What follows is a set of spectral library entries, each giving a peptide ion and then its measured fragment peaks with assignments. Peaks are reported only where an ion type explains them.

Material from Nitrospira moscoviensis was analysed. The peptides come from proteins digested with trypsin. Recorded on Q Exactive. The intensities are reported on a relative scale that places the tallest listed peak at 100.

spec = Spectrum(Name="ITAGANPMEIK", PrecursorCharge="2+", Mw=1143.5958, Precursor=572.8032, mz=np.array([84.081, 86.097, 101.071, 104.053, 129.065, 129.102, 130.086, 145.096, 147.112, 155.080, 173.091, 186.086, 187.143, 197.127, 200.102, 212.102, 215.138, 229.099, 230.112, 243.107, 260.196, 268.163, 283.138, 301.150, 314.143, 358.141, 371.225, 389.237, 471.226, 520.275, 617.329, 731.373, 802.414, 859.429, 930.465, 1031.518]), height=np.array([4, 100, 2, 1, 4, 6, 3, 14, 7, 3, 7, 2, 42, 24, 2, 2, 19, 4, 4, 3, 6, 5, 1, 3, 3, 14, 4, 4, 6, 2, 23, 6, 3, 13, 16, 6]), annotation=["K-NH3 immonium", "L/I immonium", "int(AG-CO)", "M immonium", "int(AG)", "y1-H2O", "y1-NH3", "int(TA-CO)", "y1", "int(TA-H2O)", "int(TA)", "int(AN)", "a2", "b2-H2O", "int(AGA)", "int(NP)", "b2", "int(PM)", "int(TAG)", "int(GAN)", "y2", "b3-H2O", "int(ANP)", "int(TAGA)", "int(AGAN)", "int(PME)", "y3-H2O", "y3", "int(PMEI)", "y4", "y5", "y6", "y7", "y8", "y9", "y10"])
Chance of being right: 99%

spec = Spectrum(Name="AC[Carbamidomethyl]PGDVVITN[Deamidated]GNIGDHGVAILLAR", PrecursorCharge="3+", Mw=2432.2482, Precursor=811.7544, mz=np.array([175.118, 204.079, 232.074, 246.155, 270.107, 272.124, 359.240, 369.175, 468.243, 472.323, 475.300, 552.320, 656.446, 703.399, 734.737, 752.397, 760.911, 802.422, 867.972, 917.511, 949.587, 1064.626, 1121.633, 1234.723, 1405.786, 1520.799, 1734.938]), height=np.array([27, 16, 27, 7, 100, 6, 9, 71, 36, 13, 9, 7, 23, 30, 6, 8, 25, 15, 24, 21, 37, 10, 31, 13, 13, 18, 12]), annotation=["y1", "a2", "b2", "y2", "int(PGD)", "int(GDV)", "y3", "int(PGDV)", "int(PGDVV)", "y4", "y9++", "y11-H2O++", "y6", "y14++", "y22+++", "y15-NH3++", "y15++", "y16-H2O++", "y17++", "y18++", "y9", "y10", "y11", "y12", "y14", "y15", "y17"])
Chance of being right: 99%